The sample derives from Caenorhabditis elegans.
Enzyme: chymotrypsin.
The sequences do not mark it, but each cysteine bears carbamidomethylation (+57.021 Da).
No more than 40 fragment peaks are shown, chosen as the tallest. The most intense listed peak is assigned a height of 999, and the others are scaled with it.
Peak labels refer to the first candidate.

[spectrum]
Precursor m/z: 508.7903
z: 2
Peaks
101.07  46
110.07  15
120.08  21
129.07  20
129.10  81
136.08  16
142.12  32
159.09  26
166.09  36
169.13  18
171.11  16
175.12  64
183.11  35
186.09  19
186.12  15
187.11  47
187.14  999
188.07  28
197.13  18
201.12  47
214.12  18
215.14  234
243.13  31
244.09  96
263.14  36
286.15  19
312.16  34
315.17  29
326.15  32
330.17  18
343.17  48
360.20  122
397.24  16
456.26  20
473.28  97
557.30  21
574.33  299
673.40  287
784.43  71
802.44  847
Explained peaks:
  175.12 y(1)
  360.20 y(3)
  473.28 y(4)
  574.33 y(5)
  673.40 y(6)
  802.44 y(7)
  215.14 b(2)
  286.15 y(2)-NH3
  343.17 y(3)-NH3
  456.26 y(4)-NH3
  557.30 y(5)-NH3
  784.43 y(7)-H2O
  197.13 b(2)-H2O
  187.14 a(2)
  171.11 internal IG
  183.11 internal VT-H2O
  186.09 internal GQ
  201.12 internal VT
  243.13 internal IE
  312.16 internal EVT-H2O
  330.17 internal EVT
  101.07 immonium Q
Peptide call: TIEVTIGQR
Chance of being right: 99%
Also possible: -
Monoisotopic mass: 1015.5662 Da
Mass error: -0.2 ppm
Bonds covered: 6 of 8
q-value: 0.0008
Protein match: RRM domain-containing protein (hrpr-1, Q9NLD1)
Cleavage: one end was not made by the enzyme